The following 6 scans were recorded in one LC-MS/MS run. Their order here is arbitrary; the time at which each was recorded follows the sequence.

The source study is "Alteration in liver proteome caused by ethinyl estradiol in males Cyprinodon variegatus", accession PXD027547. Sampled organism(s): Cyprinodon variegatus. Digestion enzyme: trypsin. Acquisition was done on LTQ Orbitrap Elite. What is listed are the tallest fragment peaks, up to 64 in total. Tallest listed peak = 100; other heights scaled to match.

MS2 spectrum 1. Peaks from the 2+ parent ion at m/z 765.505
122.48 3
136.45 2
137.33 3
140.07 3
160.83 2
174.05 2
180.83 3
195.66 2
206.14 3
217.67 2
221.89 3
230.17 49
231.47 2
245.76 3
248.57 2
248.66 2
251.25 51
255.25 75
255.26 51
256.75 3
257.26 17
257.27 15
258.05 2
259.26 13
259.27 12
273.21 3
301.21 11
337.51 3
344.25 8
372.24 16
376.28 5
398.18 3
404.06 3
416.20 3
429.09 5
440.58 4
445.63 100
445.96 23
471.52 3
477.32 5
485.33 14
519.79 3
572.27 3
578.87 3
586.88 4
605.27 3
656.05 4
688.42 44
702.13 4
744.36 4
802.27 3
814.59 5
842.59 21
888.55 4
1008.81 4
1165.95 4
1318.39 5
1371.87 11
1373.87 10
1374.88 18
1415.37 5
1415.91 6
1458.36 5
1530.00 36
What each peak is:
m/z 376.28: y1 +K[TMT6plex]
m/z 477.32: y2 +T
m/z 688.42: y4 +PN
m/z 301.21: b1 +[TMT6plex]-A
m/z 372.24: b2 +A
m/z 485.33: b3 +L
m/z 842.59: b4 +K[TMT6plex]
m/z 273.21: a1
m/z 344.25: a2
m/z 814.59: a4
m/z 1530.00: prec
m/z 230.17: cleaved tag
Rank 1: [TMT6plex]-AALK[TMT6plex]PNTK[TMT6plex] [very strong]
RT (min): 60.9

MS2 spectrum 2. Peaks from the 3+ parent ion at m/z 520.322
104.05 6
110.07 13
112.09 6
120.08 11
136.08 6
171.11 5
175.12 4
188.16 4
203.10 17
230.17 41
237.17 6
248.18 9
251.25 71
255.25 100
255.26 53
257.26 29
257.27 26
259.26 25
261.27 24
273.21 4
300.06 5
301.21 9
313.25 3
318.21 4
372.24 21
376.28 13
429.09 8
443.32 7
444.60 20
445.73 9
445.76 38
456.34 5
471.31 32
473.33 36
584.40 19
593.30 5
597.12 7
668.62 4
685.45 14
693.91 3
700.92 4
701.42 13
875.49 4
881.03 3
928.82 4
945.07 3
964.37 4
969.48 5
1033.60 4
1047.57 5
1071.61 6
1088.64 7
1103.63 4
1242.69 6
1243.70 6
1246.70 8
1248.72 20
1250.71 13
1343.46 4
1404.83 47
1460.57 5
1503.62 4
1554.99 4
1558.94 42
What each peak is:
m/z 376.28: y1 +K[TMT6plex]
m/z 473.33: y2 +P
m/z 237.17: y2++
m/z 1088.64: y7
m/z 301.21: b1 +[TMT6plex]-A
m/z 372.24: b2 +A
m/z 471.31: b3 +V
m/z 584.40: b4 +I
m/z 685.45: b5 +T
m/z 1071.61: y7-NH3
m/z 273.21: a1
m/z 443.32: a3
m/z 1558.94: prec
m/z 104.05: immonium M
m/z 112.09: immonium R-NH3
m/z 230.17: cleaved tag
Rank 1: [TMT6plex]-AAVITMNRPK[TMT6plex] [very strong]
RT (min): 72.5

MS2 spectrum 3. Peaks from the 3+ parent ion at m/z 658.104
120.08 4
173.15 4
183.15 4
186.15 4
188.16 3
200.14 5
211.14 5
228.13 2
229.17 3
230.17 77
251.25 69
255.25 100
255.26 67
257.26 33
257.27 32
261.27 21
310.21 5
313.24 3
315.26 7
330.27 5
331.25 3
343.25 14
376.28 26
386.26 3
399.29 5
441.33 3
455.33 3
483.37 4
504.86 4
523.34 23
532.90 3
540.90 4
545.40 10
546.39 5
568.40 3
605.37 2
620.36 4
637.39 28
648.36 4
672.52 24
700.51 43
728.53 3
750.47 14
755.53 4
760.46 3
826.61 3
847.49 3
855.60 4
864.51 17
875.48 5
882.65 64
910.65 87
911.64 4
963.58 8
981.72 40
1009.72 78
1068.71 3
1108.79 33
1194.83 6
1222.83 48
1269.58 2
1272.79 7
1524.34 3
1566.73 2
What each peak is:
m/z 376.28: y1 +K[TMT6plex]
m/z 523.34: y2 +F
m/z 637.39: y3 +N
m/z 750.47: y4 +L
m/z 864.51: y5 +N
m/z 963.58: y6 +V
m/z 1272.79: y9 +PLV
m/z 343.25: b1 +[TMT6plex]-L
m/z 700.51: b2 +K[TMT6plex]
m/z 399.29: b3++ +P
m/z 910.65: b4 +L
m/z 1009.72: b5 +V
m/z 1108.79: b6 +V
m/z 1222.83: b7 +N
m/z 620.36: y3-NH3
m/z 847.49: y5-NH3
m/z 315.26: a1
m/z 672.52: a2
m/z 882.65: a4
m/z 981.72: a5
m/z 1194.83: a7
m/z 183.15: internal PL-CO
m/z 200.14: internal NL-CO
m/z 211.14: internal PL
m/z 228.13: internal NL
m/z 310.21: internal PLV
m/z 568.40: internal K[TMT6plex]PL
m/z 120.08: immonium F
m/z 230.17: cleaved tag
Rank 1: [TMT6plex]-LK[TMT6plex]PLVVNLNFK[TMT6plex] [very strong]
RT (min): 137.0

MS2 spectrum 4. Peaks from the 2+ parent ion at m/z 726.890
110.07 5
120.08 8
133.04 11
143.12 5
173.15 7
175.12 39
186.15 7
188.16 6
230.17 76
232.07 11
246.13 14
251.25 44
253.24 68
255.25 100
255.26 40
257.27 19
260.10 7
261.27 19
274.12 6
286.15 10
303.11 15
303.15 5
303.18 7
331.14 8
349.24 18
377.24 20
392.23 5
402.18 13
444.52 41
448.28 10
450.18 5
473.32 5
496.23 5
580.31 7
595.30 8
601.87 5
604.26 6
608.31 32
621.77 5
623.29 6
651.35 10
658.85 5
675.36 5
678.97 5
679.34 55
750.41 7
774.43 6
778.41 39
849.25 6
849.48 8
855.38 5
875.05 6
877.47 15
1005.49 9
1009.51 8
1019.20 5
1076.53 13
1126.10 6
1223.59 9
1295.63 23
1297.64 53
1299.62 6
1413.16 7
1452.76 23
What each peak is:
m/z 175.12: y1 +R
m/z 303.18: y2 +Q
m/z 675.36: y5 +VC[Carbamidomethyl]I
m/z 774.43: y6 +V
m/z 1005.49: y8 +C[Carbamidomethyl]A
m/z 1076.53: y9 +A
m/z 377.24: b1 +[TMT6plex]-F
m/z 448.28: b2 +A
m/z 608.31: b3 +C[Carbamidomethyl]
m/z 679.34: b4 +A
m/z 778.41: b5 +V
m/z 877.47: b6 +V
m/z 286.15: y2-NH3
m/z 349.24: a1
m/z 580.31: a3
m/z 651.35: a4
m/z 750.41: a5
m/z 1452.76: prec
m/z 303.11: internal AC[Carbamidomethyl]A
m/z 331.14: internal C[Carbamidomethyl]AV
m/z 402.18: internal C[Carbamidomethyl]IQ
m/z 120.08: immonium F
m/z 133.04: immonium C(cam)
m/z 230.17: cleaved tag
Rank 1: [TMT6plex]-FAC[Carbamidomethyl]AVVC[Carbamidomethyl]IQR [very strong]
RT (min): 108.8

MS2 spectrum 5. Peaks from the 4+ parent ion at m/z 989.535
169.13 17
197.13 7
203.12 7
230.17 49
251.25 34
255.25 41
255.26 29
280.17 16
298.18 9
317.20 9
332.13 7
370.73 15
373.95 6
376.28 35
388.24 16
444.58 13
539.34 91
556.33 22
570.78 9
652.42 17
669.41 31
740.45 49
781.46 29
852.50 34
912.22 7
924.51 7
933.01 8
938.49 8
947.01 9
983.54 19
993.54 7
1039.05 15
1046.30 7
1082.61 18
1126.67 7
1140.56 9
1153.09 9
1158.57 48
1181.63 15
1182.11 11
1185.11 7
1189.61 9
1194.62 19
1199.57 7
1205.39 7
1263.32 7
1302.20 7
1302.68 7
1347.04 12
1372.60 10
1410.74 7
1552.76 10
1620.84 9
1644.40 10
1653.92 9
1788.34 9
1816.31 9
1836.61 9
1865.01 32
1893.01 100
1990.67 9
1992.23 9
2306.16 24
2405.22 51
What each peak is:
m/z 376.28: y1 +K[TMT6plex]
m/z 539.34: y2 +Y
m/z 652.42: y3 +I
m/z 781.46: y4 +E
m/z 852.50: y5 +A
m/z 983.54: y6 +M
m/z 1082.61: y7 +V
m/z 317.20: b1 +[TMT6plex]-S
m/z 388.24: b2 +A
m/z 556.33: b4 +PA
m/z 669.41: b5 +L
m/z 740.45: b6 +A
m/z 1158.57: b10
m/z 1893.01: b14
m/z 947.01: b14++
m/z 1039.05: b16++ +PS
m/z 1153.09: b18++ +PM
m/z 1140.56: b10-H2O
m/z 938.49: b14-NH3++
m/z 1194.62: b19-H2O++
m/z 1865.01: a14
m/z 169.13: internal PV-CO
m/z 197.13: internal PV
m/z 280.17: internal TPV-H2O
m/z 298.18: internal TPV
m/z 332.13: internal MAE
m/z 230.17: cleaved tag
Rank 1: [TMT6plex]-SAPALAC[Carbamidomethyl]GNSMVFK[TMT6plex]PSPMTPVTAVVMAEIYK[TMT6plex] [very strong]
RT (min): 182.0

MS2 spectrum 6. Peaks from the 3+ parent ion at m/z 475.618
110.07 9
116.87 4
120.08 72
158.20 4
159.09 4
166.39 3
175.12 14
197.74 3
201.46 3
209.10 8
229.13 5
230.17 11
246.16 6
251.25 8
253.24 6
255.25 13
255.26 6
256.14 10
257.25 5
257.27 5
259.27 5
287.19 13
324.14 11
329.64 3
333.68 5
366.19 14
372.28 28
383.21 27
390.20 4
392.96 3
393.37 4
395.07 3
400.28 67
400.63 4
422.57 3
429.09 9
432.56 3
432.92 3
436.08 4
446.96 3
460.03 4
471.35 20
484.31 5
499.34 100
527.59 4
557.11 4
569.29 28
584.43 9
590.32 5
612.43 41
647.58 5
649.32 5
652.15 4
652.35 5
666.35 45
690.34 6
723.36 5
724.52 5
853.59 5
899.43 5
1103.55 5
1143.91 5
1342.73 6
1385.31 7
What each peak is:
m/z 175.12: y1 +R
m/z 246.16: y2 +A
m/z 383.21: y3 +H
m/z 569.29: y4 +W
m/z 666.35: y5 +P
m/z 333.68: y5++
m/z 287.19: b1 +[TMT6plex]-G
m/z 400.28: b2 +I
m/z 499.34: b3 +V
m/z 612.43: b4 +L
m/z 229.13: y2-NH3
m/z 366.19: y3-NH3
m/z 649.32: y5-NH3
m/z 372.28: a2
m/z 471.35: a3
m/z 584.43: a4
m/z 209.10: internal HA
m/z 324.14: internal WH
m/z 110.07: immonium H
m/z 120.08: immonium F
m/z 159.09: immonium W
m/z 230.17: cleaved tag
Rank 1: [TMT6plex]-GIVLFPWHAR [very strong]
RT (min): 126.4